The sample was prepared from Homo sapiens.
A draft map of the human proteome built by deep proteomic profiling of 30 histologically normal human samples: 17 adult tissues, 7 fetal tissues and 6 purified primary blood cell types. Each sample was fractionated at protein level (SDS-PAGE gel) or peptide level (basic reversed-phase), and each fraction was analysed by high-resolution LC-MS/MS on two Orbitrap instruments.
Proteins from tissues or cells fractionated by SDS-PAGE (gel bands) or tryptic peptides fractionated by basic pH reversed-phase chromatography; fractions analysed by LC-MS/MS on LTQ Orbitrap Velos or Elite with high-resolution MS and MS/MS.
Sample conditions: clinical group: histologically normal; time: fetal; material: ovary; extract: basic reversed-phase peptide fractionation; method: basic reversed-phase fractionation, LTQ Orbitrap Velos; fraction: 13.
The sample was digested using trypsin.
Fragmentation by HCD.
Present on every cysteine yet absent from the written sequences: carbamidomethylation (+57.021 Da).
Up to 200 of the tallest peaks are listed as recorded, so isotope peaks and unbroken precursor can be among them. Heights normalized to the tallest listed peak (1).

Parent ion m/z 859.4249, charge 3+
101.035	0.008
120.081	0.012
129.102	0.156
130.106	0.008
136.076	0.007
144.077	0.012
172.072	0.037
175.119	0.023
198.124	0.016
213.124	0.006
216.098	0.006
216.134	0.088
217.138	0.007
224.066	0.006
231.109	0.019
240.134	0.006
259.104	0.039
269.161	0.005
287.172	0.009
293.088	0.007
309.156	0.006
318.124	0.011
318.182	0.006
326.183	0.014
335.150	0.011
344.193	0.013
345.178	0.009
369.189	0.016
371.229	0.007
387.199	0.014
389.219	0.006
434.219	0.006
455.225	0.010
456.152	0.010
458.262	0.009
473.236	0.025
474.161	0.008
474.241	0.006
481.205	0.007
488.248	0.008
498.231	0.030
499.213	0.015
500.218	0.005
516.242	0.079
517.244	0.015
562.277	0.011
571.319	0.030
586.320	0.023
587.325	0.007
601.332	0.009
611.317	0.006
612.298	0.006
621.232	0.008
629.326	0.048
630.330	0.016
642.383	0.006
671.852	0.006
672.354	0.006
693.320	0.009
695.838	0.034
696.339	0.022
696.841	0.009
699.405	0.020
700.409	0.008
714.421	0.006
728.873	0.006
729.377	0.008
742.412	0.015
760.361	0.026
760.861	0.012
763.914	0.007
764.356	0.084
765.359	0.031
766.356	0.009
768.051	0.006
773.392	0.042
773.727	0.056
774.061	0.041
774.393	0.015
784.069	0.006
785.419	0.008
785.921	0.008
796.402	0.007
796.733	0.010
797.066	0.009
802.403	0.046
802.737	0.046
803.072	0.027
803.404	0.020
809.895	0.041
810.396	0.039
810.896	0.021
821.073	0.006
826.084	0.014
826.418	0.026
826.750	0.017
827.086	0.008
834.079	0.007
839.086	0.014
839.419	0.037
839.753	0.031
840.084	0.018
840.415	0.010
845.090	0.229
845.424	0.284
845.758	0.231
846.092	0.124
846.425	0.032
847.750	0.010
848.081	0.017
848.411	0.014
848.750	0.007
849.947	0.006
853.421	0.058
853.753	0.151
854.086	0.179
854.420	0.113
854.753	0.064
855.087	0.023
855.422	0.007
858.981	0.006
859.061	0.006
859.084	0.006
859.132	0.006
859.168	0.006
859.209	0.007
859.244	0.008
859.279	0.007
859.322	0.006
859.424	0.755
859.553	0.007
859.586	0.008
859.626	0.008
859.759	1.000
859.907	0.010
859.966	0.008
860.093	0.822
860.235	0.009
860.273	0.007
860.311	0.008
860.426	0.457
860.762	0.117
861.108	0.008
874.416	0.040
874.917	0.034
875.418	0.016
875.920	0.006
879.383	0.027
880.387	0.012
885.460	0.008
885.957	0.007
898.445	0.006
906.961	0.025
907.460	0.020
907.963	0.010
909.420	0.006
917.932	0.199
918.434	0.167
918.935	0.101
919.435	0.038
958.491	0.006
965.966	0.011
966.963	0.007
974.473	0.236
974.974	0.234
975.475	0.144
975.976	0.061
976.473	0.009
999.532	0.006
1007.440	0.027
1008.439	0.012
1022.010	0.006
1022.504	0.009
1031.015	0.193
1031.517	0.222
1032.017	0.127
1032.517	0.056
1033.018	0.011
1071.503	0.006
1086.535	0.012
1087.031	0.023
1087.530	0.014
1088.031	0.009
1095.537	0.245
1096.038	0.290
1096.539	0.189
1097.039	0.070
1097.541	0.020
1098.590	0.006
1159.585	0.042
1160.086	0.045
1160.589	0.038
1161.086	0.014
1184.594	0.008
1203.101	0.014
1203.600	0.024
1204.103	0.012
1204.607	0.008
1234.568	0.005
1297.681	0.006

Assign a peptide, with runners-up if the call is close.
[+43.0058]-GASKEILSEVERNLQDAMQVCR, probability 99%

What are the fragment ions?
101.035 (b_1+), 144.077 (a_2+), 172.072 (b_2+), 175.119 (y_1+), 198.124 (internal SK-H2O), 216.134 (internal SK), 217.138 (internal SK M+1), 231.109 (a_3+), 259.104 (b_3+), 269.161 (internal ASK-H2O), 287.172 (internal ASK), 318.124 (y_2-NH3+), 335.150 (y_2+), 345.178 (internal SKE), 369.189 (b_4-H2O+), 371.229 (internal KEI), 387.199 (b_4+), 434.219 (y_3+), 458.262 (internal SKEI), 488.248 (a_5+), 498.231 (b_5-H2O+), 499.213 (b_5-NH3+), 500.218 (b_5-NH3+ M+1), 516.242 (b_5+), 517.244 (b_5+ M+1), 562.277 (y_4+), 601.332 (a_6+), 611.317 (b_6-H2O+), 612.298 (b_6-NH3+), 629.326 (b_6+), 630.330 (b_6+ M+1), 671.852 (b_12++), 672.354 (b_12++ M+1), 693.320 (y_5+), 695.838 (y_11++), 696.339 (y_11++ M+1), 696.841 (y_11++ M+2), 714.421 (a_7+), 728.873 (b_13++), 729.377 (b_13++ M+1), 742.412 (b_7+), 760.361 (y_12++), 760.861 (y_12++ M+1), 764.356 (y_6+), 765.359 (y_6+ M+1), 773.392 (y_19+++), 773.727 (y_19+++ M+1), 774.061 (y_19+++ M+2), 774.393 (y_19+++ M+3), 785.419 (b_14++), 785.921 (b_14++ M+1), 802.403 (y_20+++), 802.737 (y_20+++ M+1), 803.072 (y_20+++ M+2), 803.404 (y_20+++ M+3), 809.895 (y_13++), 810.396 (y_13++ M+1), 810.896 (y_13++ M+2), 826.084 (y_21+++), 826.418 (y_21+++ M+1), 826.750 (y_21+++ M+2), 827.086 (y_21+++ M+3), 853.421 (prec-H2O+++), 853.753 (prec-NH3+++), 854.086 (prec-NH3+++ M+1), 854.420 (prec-NH3+++ M+2), 854.753 (prec-NH3+++ M+3), 859.424 (prec+++), 874.416 (y_14++), 874.917 (y_14++ M+1), 875.418 (y_14++ M+2), 875.920 (y_14++ M+3), 879.383 (y_7+), 880.387 (y_7+ M+1), 898.445 (b_16-NH3++), 906.961 (b_16++), 907.460 (b_16++ M+1), 907.963 (b_16++ M+2), 909.420 (y_15-NH3++), 917.932 (y_15++), 918.434 (y_15++ M+1), 918.935 (y_15++ M+2), 919.435 (y_15++ M+3), 958.491 (b_9+), 965.966 (y_16-NH3++), 974.473 (y_16++), 974.974 (y_16++ M+1), 975.475 (y_16++ M+2), 975.976 (y_16++ M+3), 1007.440 (y_8+), 1008.439 (y_8+ M+1), 1022.010 (y_17-H2O++), 1022.504 (y_17-NH3++), 1031.015 (y_17++), 1031.517 (y_17++ M+1), 1032.017 (y_17++ M+2), 1032.517 (y_17++ M+3), 1086.535 (y_18-H2O++), 1087.031 (y_18-NH3++), 1087.530 (y_18-NH3++ M+1), 1088.031 (y_18-NH3++ M+2), 1095.537 (y_18++), 1096.038 (y_18++ M+1), 1096.539 (y_18++ M+2), 1097.039 (y_18++ M+3), 1159.585 (y_19++), 1160.086 (y_19++ M+1), 1160.589 (y_19++ M+2), 1161.086 (y_19++ M+3), 1203.101 (y_20++), 1203.600 (y_20++ M+1), 1204.103 (y_20++ M+2), 1204.607 (y_20++ M+3), 1234.568 (y_10+)